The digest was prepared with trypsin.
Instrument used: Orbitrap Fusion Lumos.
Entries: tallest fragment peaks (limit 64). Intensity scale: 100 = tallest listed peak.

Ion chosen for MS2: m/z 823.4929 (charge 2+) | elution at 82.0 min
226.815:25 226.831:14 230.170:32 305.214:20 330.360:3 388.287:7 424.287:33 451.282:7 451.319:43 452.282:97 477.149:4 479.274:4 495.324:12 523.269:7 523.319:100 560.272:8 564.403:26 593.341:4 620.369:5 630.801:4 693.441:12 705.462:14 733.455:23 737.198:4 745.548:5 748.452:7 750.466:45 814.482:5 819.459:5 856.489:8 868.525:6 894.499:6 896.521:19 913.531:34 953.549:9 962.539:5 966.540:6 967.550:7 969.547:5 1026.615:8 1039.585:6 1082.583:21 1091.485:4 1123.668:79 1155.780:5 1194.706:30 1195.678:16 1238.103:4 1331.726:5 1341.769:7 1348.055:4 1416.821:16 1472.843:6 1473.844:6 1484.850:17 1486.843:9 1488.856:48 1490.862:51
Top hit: [TMTpro]-FAPLYGELK[TMTpro]
Confidence in the match: secure
Modified residues: a TMTpro tag on the N-terminus and a TMTpro tag on K9; Calculated monoisotopic mass: 1644.9736 Da; Precursor error: -1.4 ppm; Cleavages seen: 8 of 8; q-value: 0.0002
What each peak is:
whole tag: 305.214
a1: 424.287
y1: 451.319
b1: 452.282
a2: 495.324
b2: 523.319
internal PLYGE: 560.272
y2: 564.403
b3: 620.369
y3: 693.441
a4: 705.462
b4: 733.455
y4: 750.466
precursor-H2O²⁺: 814.482
a5: 868.525
b5: 896.521
y5: 913.531
b6: 953.549
y6: 1026.615
b7: 1082.583
y7: 1123.668
y8: 1194.706